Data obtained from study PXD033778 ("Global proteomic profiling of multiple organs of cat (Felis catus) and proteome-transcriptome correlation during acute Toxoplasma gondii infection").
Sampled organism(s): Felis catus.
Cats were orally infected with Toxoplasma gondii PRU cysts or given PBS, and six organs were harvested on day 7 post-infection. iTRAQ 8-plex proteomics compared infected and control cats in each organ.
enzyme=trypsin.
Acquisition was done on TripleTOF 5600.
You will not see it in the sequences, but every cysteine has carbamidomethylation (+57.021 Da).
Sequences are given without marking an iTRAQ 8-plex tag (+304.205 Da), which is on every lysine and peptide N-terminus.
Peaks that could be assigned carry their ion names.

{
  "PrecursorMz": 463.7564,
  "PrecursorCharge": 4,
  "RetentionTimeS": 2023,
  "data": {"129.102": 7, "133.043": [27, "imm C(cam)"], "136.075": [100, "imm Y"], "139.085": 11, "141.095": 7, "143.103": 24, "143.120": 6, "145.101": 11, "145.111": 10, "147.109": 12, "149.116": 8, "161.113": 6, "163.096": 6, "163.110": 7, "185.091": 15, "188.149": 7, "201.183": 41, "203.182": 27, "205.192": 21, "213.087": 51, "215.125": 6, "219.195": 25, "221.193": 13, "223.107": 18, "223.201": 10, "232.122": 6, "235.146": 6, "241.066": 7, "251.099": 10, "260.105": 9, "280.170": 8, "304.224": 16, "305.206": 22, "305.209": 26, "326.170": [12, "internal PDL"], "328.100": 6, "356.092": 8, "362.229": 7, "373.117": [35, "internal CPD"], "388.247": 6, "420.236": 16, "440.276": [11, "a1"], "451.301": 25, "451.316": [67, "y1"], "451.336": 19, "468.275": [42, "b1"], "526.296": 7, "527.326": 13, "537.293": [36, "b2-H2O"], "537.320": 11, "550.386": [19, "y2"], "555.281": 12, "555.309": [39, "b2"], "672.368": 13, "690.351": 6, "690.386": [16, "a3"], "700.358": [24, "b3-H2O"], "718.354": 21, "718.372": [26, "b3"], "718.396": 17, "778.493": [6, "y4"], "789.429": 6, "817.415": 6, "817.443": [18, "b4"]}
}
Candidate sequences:
  YSYVCPDLVK (confidence 99%)
Modifications: only the fixed ones; Formula: C71[13C]14H134N18[15N]2O23S; Calculated monoisotopic mass: 1851.0062 Da; Explained intensity: 42%; Protein match: Actin related protein 3 (ACTR3, A0ABI7YX96); Residues: 401-410; Measured neutral mass: 1850.996 Da